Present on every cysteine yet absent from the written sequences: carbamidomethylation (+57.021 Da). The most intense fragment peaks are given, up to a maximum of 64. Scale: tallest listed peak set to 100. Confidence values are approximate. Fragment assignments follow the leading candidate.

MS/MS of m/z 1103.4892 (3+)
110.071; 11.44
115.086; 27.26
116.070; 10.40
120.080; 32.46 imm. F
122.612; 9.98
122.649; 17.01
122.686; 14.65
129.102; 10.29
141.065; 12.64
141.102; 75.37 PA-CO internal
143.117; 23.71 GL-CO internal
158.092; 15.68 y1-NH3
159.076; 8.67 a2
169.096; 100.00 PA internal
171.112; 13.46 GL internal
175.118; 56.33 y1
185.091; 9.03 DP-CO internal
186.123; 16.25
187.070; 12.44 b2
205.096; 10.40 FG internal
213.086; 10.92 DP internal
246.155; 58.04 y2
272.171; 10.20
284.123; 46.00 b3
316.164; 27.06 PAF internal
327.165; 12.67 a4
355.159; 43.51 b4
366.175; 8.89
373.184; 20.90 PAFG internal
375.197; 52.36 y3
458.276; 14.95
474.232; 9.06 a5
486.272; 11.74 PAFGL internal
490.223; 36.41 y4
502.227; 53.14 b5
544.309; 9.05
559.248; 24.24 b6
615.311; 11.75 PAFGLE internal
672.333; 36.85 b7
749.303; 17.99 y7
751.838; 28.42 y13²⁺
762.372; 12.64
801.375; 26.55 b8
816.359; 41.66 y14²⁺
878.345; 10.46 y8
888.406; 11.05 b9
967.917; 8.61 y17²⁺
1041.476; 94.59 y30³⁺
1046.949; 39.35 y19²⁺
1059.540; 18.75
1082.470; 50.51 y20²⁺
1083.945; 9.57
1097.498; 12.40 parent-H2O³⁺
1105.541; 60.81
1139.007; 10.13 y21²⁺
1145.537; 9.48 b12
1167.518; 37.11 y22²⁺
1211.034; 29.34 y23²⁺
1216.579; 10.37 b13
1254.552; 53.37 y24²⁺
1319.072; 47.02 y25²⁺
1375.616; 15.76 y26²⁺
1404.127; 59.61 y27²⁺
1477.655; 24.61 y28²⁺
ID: ADPAFGLESSGIAGTTSDEPERIEESGN[Deamidated]DEAR
Match confidence: near certain, 98%
Modifications: deamidation on N28; Mass error: -4.3 ppm; Intensity explained: 84%; Backbone bonds with an ion: 21 of 31; From protein: SWI/SNF complex subunit SMARCC2 (SMARCC2, Q8TAQ2); Protein positions: 729-760

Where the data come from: Derived from Homo sapiens. Sample conditions: strain: Expi293F; material: purified recombinant PBAF complex bound to acetylated nucleosome; treatment: DSS cross-linking with ADP-BeF3. The enzyme used for digestion was trypsin. Recorded with HCD fragmentation (instrument: Q Exactive).